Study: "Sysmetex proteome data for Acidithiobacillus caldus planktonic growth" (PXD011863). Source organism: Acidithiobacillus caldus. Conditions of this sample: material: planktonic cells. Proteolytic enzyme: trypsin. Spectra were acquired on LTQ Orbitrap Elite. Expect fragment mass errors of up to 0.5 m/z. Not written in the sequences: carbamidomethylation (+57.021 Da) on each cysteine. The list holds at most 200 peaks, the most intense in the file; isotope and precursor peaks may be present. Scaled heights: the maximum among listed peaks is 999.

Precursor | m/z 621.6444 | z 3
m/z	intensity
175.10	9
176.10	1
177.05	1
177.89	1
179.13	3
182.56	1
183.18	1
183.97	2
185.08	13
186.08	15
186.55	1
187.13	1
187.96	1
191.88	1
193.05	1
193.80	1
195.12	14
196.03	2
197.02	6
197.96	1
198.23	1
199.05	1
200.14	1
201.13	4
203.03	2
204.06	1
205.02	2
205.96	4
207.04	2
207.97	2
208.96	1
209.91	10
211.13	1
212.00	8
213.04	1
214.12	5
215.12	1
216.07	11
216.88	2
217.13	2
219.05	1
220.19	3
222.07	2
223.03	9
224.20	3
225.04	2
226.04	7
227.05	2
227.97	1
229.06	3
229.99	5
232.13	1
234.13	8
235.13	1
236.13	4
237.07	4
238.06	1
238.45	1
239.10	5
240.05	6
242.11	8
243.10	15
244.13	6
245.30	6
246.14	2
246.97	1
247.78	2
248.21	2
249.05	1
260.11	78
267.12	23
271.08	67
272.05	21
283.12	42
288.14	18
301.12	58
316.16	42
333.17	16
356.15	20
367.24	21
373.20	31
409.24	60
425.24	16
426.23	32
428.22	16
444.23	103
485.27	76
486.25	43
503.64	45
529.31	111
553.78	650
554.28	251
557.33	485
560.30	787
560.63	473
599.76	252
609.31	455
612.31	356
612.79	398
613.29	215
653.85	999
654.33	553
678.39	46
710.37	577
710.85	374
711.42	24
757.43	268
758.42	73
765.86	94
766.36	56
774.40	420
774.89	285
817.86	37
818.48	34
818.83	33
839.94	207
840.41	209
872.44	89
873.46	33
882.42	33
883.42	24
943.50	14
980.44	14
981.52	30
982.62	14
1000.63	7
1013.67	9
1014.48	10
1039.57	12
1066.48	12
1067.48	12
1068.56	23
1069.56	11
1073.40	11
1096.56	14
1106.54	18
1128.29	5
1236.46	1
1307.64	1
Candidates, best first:
#1 ALMQIAEPGQSQAPHER (0.90)
Monoisotopic mass: 1861.9105 Da
Precursor error: +0.5 ppm
Share of listed intensity explained: 52%
Backbone bonds with an ion: 6 of 16
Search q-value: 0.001
Source protein: Chaperone protein HscA homolog (hscA, A0A1E7YJM3)
Residues: 2-18
Organism: Acidithiobacillus caldus
Residues the ladder does not order: A1-L2, A6-E7, P8-Q12, A13-R17
Fragment annotation: y5 = 609.31 | y10^2 = 553.78 | y12^2 = 653.85 | y13^2 = 710.37 | y14^2 = 774.40 | y15^2 = 839.94 | y15^3 = 560.30 | b3 = 316.16 | b4 = 444.23 | b5 = 557.33 | b7 = 757.43 | b4-H2O = 426.23 | a5 = 529.31 | y14-NH3^2 or y14-H2O^2 = 765.86 | b7 13C = 758.42